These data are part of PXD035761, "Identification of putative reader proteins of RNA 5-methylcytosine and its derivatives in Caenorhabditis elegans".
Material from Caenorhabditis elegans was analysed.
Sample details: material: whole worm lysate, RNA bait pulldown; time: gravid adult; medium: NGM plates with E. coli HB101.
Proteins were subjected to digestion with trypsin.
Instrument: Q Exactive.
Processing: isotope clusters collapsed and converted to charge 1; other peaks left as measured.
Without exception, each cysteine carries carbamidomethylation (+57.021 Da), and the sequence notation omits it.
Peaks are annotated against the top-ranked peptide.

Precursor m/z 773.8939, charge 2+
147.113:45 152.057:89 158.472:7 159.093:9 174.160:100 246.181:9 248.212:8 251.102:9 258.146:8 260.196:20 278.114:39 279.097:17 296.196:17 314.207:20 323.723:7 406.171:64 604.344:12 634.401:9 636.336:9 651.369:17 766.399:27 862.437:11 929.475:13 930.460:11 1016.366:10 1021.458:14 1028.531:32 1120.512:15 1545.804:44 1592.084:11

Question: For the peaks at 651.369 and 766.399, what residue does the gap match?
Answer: The distance between the peaks is 115.030, which fits the residue mass of asparagine (N) with deamidation, 115.027.

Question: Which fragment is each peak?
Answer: {"147.113": "y1+ +K", "260.196": "y2+ +I", "651.369": "y5+ +YLD", "766.399": "y6+ +N(deam)", "1028.531": "y8+ +VY", "278.114": "b2+ +YN", "406.171": "b3+ +Q"}

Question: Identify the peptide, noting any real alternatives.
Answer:
1. YNQIVYN(deam)YLDIK (very strong)

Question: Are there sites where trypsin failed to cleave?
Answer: No, none.

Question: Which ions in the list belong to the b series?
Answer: b2 and b3.